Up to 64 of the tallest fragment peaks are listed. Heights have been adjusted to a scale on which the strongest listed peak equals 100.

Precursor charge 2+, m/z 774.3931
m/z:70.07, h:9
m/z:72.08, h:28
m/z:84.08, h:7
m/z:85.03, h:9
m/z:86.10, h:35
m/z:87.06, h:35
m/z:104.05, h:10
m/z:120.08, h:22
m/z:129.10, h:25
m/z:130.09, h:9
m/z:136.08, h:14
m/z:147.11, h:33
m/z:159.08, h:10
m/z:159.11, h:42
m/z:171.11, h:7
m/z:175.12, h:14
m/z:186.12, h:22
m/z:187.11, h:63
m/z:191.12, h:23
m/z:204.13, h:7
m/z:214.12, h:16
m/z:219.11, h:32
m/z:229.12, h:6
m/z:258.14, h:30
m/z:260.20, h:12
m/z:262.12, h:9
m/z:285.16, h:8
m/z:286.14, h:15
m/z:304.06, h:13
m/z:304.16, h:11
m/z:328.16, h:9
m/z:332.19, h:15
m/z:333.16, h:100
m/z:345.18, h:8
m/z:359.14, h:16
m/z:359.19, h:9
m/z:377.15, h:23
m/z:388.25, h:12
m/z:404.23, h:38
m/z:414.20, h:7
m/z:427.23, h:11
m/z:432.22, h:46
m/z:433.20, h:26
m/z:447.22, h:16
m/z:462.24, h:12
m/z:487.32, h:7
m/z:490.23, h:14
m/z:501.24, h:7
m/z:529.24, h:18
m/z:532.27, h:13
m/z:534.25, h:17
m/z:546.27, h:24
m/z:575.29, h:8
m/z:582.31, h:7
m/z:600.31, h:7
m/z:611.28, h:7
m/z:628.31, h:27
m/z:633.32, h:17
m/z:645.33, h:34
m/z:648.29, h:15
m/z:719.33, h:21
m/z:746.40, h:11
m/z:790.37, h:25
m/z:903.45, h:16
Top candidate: LVNALM(ox)MNGRNNGK
Confidence in the match: 0.40
Not ruled out: LVNALMM(ox)NGRNNGK, 0.10; other, 0.50
Peak labels for the first candidate:
m/z:70.07, h:9, label:?
m/z:72.08, h:28, label:imm(V)
m/z:84.08, h:7, label:imm(K-NH3)
m/z:85.03, h:9, label:?
m/z:86.10, h:35, label:imm(L/I)
m/z:87.06, h:35, label:imm(N)
m/z:104.05, h:10, label:imm(M)
m/z:120.08, h:22, label:?
m/z:129.10, h:25, label:y1-H2O
m/z:130.09, h:9, label:y1-NH3
m/z:136.08, h:14, label:?
m/z:147.11, h:33, label:y1
m/z:159.08, h:10, label:?
m/z:159.11, h:42, label:?
m/z:171.11, h:7, label:?
m/z:175.12, h:14, label:?
m/z:186.12, h:22, label:y2-H2O
m/z:187.11, h:63, label:y2-NH3
m/z:191.12, h:23, label:?
m/z:204.13, h:7, label:y2
m/z:214.12, h:16, label:?
m/z:219.11, h:32, label:?
m/z:229.12, h:6, label:?
m/z:258.14, h:30, label:?
m/z:260.20, h:12, label:?
m/z:262.12, h:9, label:?
m/z:285.16, h:8, label:int(VNA)
m/z:286.14, h:15, label:?
m/z:304.06, h:13, label:?
m/z:304.16, h:11, label:?
m/z:328.16, h:9, label:?
m/z:332.19, h:15, label:?
m/z:333.16, h:100, label:?
m/z:345.18, h:8, label:?
m/z:359.14, h:16, label:?
m/z:359.19, h:9, label:?
m/z:377.15, h:23, label:?
m/z:388.25, h:12, label:?
m/z:404.23, h:38, label:?
m/z:414.20, h:7, label:?
m/z:427.23, h:11, label:?
m/z:432.22, h:46, label:y4
m/z:433.20, h:26, label:?
m/z:447.22, h:16, label:?
m/z:462.24, h:12, label:?
m/z:487.32, h:7, label:?
m/z:490.23, h:14, label:?
m/z:501.24, h:7, label:?
m/z:529.24, h:18, label:?
m/z:532.27, h:13, label:?
m/z:534.25, h:17, label:?
m/z:546.27, h:24, label:?
m/z:575.29, h:8, label:?
m/z:582.31, h:7, label:?
m/z:600.31, h:7, label:?
m/z:611.28, h:7, label:?
m/z:628.31, h:27, label:y6-NH3
m/z:633.32, h:17, label:?
m/z:645.33, h:34, label:y6
m/z:648.29, h:15, label:?
m/z:719.33, h:21, label:?
m/z:746.40, h:11, label:?
m/z:790.37, h:25, label:?
m/z:903.45, h:16, label:b8

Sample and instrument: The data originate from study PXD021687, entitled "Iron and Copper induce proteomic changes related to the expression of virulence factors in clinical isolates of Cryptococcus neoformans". Derived from Cryptococcus neoformans VNI. Conditions of this sample: strain: clinical isolate 2807 (VNI); material: cytoplasmic protein extract of yeast cells; medium: minimal medium. Protease: trypsin. MS/MS acquired on Q Exactive HF.